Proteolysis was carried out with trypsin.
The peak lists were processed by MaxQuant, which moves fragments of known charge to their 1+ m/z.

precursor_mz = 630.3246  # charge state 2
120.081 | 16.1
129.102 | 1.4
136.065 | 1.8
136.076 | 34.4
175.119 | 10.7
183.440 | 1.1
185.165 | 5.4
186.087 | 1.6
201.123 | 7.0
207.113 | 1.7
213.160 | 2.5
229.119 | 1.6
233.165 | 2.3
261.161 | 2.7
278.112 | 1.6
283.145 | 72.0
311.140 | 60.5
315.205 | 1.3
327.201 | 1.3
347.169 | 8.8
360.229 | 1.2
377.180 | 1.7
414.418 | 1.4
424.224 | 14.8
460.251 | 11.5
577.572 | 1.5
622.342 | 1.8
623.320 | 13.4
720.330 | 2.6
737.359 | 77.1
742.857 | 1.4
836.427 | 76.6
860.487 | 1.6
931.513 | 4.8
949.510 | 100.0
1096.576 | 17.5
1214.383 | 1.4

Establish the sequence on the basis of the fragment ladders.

Precursor m/z 630.3246 at 2+ works out to 1258.635 Da neutral mass.

The y ions, taken from the C-terminus, build up from water plus a proton (19.018):
y1 175.119: +156.101 = R
y3 347.169: +172.050 = perhaps D + G (order unknown)
y4 460.251: +113.082 = L/I
y5 623.320: +163.069 = Y
y6 737.359: +114.039 = N
y7 836.427: +99.068 = V
y8 949.510: +113.083 = L/I
y9 1096.576: +147.066 = F
From the end of the y ladder to the whole peptide (MH+): 163.07 = Y

The b series goes from the N-terminus, and its starting value is a proton (1.007):
b2 311.140: +310.133 = perhaps F + Y (order unknown)
b3 424.224: +113.084 = L/I

Sequence with mass gaps: YFLVNYL<gap 172.050>R. L is written for L/I.

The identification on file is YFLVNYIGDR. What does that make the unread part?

GD weighs 172.048, for the gap of 172.050.
Total: 1258.635 Da calculated, 1258.635 Da from the precursor.

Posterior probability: 99%
Ions assigned: y1 (175.119), y3 (347.169), y4 (460.251), y5 (623.320), y6 (737.359), y7 (836.427), y8 (949.510), y9 (1096.576), b2 (311.140), b3 (424.224), y6-NH3 (720.330), a2 (283.145), LV-CO internal (185.165), LV internal (213.160), FL-CO internal (233.165), FL internal (261.161), NY internal (278.112), LVN internal (327.201), FLV internal (360.229), VNY internal (377.180), imm F (120.081), imm Y (136.076)